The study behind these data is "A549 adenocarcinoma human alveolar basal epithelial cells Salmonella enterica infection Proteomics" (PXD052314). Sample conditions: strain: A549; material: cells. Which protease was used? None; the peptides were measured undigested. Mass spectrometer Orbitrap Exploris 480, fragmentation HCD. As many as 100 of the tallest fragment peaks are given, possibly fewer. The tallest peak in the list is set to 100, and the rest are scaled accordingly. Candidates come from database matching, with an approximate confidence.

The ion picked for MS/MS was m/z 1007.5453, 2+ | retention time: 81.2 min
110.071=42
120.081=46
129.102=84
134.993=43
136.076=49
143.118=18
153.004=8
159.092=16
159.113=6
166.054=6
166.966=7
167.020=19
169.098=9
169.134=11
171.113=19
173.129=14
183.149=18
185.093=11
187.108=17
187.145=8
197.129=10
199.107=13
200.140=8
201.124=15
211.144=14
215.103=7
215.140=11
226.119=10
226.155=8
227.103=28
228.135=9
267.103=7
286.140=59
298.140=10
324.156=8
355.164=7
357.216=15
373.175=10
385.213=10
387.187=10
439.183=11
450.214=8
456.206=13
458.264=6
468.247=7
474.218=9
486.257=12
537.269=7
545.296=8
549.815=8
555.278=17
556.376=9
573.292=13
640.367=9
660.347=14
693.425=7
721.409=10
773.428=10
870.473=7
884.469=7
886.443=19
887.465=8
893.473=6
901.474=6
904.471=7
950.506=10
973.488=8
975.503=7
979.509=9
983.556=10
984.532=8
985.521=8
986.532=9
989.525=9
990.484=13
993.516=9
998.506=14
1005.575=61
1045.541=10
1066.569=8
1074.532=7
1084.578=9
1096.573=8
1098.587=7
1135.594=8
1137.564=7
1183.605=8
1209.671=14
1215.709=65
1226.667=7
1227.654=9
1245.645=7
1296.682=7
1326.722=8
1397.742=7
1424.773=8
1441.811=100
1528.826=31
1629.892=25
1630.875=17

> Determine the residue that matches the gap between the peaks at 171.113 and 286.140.
A gap of 115.027 fits aspartate (D), residue mass 115.027.

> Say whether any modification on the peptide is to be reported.
No modification to report.

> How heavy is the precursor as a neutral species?
A neutral mass of 2013.076 Da follows from (m/z − 1.00728) × 2.

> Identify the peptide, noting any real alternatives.
GLDVTSPEPLPTNHPLLTL
Probability correct: 0.99

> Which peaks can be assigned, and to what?
110.071 [Imm-H]; 143.118 [a2+]; 171.113 [b2+]; 215.140 [y2-H2O+]; 286.140 [b3+]; 324.156 [internal-PEP]; 357.216 [a4+]; 385.213 [b4+]; 450.214 [internal-PTNH]; 458.264 [a5+]; 468.247 [b5-H2O+]; 486.257 [b5+]; 545.296 [a6+]; 555.278 [b6-H2O+]; 556.376 [y5+]; 573.292 [b6+]; 660.347 [internal-PLPTNH]; 693.425 [y6+]; 721.409 [y13++]; 1005.575 [y9+]; 1215.709 [y11+]; 1424.773 [y13-NH3+]; 1441.811 [y13+]; 1528.826 [y14+]; 1629.892 [y15+]